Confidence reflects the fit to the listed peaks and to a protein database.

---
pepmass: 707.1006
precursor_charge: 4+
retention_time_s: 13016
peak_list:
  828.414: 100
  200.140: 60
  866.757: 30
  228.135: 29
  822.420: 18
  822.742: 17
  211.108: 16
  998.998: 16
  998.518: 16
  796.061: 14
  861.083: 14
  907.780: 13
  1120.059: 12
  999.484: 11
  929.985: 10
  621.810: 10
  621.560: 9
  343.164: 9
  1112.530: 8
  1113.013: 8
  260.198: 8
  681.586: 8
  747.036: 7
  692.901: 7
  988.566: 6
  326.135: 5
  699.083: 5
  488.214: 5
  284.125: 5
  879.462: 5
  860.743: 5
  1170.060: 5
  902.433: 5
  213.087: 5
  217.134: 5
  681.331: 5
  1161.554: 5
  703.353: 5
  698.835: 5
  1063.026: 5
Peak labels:
200.140 → a2
211.108 → b2-17
213.087 → DP internal
228.135 → b2
260.198 → y2
326.135 → b3-17
343.164 → b3
488.214 → PFNE internal
621.560 → y20^4
621.810 → y20^4 M+1
692.901 → y11^2
747.036 → y18^3
796.061 → y19^3
828.414 → y20^3
866.757 → y21^3
879.462 → y14^2
929.985 → y15^2
998.518 → y16^2
1063.026 → y17^2
1120.059 → y18^2
Leading candidate: NLDPFNEHTDEELWRALEEVQLK [0.90]
Modified residues: none
Molecular formula: C125H189N33O42
Calculated mass: 2824.3668 Da
Matched intensity: 68%
Bonds covered: 10 of 22
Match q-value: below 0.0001
Taxon: Mus musculus
Stretches of unproven order: N1-L2, D10-E12, L13-Q21, L22-K23

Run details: The sample was sourced from Mus musculus. Sample details: material: primary hepatocytes; genotype: liver-specific Cluh knockout. Digestion was done with trypsin. The peptide ions were fragmented by HCD; the mass spectrometer was Q Exactive.